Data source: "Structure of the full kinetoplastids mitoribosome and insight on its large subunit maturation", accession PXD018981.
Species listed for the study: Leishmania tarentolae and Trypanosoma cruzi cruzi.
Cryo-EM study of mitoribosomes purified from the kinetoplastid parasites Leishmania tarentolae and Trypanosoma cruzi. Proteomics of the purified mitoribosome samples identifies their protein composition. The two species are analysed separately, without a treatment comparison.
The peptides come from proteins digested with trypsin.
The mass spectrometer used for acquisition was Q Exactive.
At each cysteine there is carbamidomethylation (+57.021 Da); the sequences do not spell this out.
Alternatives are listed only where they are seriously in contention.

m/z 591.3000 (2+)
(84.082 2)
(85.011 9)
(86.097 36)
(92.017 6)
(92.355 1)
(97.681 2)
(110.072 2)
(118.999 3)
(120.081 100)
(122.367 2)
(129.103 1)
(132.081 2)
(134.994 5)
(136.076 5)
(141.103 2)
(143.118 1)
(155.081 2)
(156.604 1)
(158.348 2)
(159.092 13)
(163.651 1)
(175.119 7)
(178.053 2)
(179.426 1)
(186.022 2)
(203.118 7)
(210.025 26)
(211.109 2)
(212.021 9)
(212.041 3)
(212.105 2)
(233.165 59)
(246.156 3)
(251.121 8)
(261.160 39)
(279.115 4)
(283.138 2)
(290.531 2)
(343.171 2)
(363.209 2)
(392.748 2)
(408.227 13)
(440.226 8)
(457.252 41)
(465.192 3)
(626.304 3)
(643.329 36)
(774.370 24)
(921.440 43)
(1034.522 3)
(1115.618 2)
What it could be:
- FLFMWPNAR (confidence 0.99)
Modifications: none
Mass error: +0.2 ppm
Share of listed intensity explained: 80%
Bond coverage: 7 of 8
Neutral mass: 1180.585 Da
Marked peaks: y1 at 175.119, y2 at 246.156, y4 at 457.252, y5 at 643.329, y6 at 774.370, y7 at 921.440, y8 at 1034.522, b2 at 261.160, b3 at 408.227, y3-NH3 at 343.171, y4-NH3 at 440.226, y5-NH3 at 626.304, a2 at 233.165, internal PN at 212.105, internal FM-CO at 251.121, internal FM at 279.115, internal PNA at 283.138, internal FMW at 465.192, L/I immonium at 86.097, F immonium at 120.081, W immonium at 159.092